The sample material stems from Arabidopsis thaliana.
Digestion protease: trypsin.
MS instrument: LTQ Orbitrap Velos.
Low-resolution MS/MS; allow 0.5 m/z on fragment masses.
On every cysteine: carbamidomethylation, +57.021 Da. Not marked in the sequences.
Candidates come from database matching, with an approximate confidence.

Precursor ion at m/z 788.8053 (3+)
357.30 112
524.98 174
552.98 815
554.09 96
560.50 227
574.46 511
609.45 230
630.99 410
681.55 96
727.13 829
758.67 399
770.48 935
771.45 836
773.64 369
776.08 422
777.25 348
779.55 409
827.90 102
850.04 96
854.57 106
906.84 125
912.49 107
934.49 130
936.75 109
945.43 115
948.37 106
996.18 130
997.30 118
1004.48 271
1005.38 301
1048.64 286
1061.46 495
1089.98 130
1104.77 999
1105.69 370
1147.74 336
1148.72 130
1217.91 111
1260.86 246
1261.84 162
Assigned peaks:
* 357.30 = y3 +LPK
* 1104.77 = y10
* 552.98 = y10++
* 1217.91 = y11 +L
* 609.45 = y11++
* 934.49 = b9
* 524.98 = b11++ +GG
* 1147.74 = b12 +V
* 574.46 = b12++
* 1260.86 = b13 +L
* 630.99 = b13++
* 850.04 = b17++
* 948.37 = b19++ +PV
* 1004.48 = b20++ +L
* 1061.46 = b21++ +L
* 1048.64 = b11 or y21++
* 1105.69 = y10 isotope
* 1148.72 = b12 isotope
* 1261.84 = b13 isotope
Interpretation: (ac)-LLHGVTIASGGVLPNINPVLLPK [unlikely, 35%]
Precursor neutral mass: 2363.394 Da